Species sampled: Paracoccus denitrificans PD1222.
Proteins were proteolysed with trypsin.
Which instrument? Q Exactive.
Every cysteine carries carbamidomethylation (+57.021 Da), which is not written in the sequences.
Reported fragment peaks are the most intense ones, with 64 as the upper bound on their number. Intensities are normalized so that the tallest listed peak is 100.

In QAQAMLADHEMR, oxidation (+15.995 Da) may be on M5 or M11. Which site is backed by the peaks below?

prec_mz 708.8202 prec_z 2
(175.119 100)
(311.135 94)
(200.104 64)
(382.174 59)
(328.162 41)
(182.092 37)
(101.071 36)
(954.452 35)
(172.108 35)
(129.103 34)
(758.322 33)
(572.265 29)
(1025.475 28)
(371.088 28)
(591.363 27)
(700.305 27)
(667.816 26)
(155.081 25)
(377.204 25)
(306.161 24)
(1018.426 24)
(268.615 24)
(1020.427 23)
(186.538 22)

The evidence from y2 at 306.161, y4 at 572.265 and y6 at 758.322 fits M5 and not M11. QAQAM(+15.99)LADHEMR, modified at M5.

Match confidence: 0.99
Interpreted peaks: [(101.071, "a1"), (172.108, "a2"), (175.119, "y1"), (182.092, "b2-18"), (200.104, "b2"), (306.161, "y2"), (311.135, "b3-17"), (328.162, "b3"), (382.174, "b4-17"), (572.265, "y4"), (700.305, "parent-17^2"), (758.322, "y6"), (954.452, "y8-64"), (1018.426, "y8")]